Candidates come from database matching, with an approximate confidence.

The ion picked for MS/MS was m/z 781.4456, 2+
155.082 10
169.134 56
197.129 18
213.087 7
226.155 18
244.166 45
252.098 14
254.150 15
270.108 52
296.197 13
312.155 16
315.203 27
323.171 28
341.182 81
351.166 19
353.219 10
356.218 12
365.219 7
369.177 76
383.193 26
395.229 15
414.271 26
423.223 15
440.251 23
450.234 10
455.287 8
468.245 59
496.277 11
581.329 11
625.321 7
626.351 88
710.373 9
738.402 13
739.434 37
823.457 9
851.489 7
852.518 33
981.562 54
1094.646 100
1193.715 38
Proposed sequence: DGPVVIELLPDVAPK
How sure: 0.99
Modified residues: none; Explained intensity: 91%; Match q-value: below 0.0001; Protein match: Peptidyl-prolyl cis-trans isomerase (Pden_1917, A1B3B7); Location: 17-31; Species: Paracoccus denitrificans; Measured neutral mass: 1560.877 Da
Assigned peaks:
155.082 10 int GP
169.134 56 int PV-CO
197.129 18 int PV
213.087 7 int PD
226.155 18 y2-H2O
244.166 45 y2
252.098 14 b3-H2O
254.150 15 int GPV
270.108 52 b3
296.197 13 int PVV
312.155 16 int PDV
315.203 27 y3
323.171 28 unassigned
341.182 81 a4
351.166 19 b4-H2O
353.219 10 int GPVV
356.218 12 int IEL
365.219 7 unassigned
369.177 76 b4
383.193 26 int PDVA
395.229 15 unassigned
414.271 26 y4
423.223 15 unassigned
440.251 23 a5
450.234 10 b5-H2O
455.287 8 int VIEL
468.245 59 b5
496.277 11 unassigned
581.329 11 b6
625.321 7 unassigned
626.351 88 y6
710.373 9 b7
738.402 13 unassigned
739.434 37 y7
823.457 9 b8
851.489 7 unassigned
852.518 33 y8
981.562 54 y9
1094.646 100 y10
1193.715 38 y11

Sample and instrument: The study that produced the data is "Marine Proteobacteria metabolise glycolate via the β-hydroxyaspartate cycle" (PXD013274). Sample: Paracoccus denitrificans PD1222. Conditions of this sample: strain: PD1222; material: cells; time: mid-exponential phase; extract: SDS lysate, tryptic peptides (SP3). Enzymatic digestion was performed using trypsin. Instrument | Q Exactive.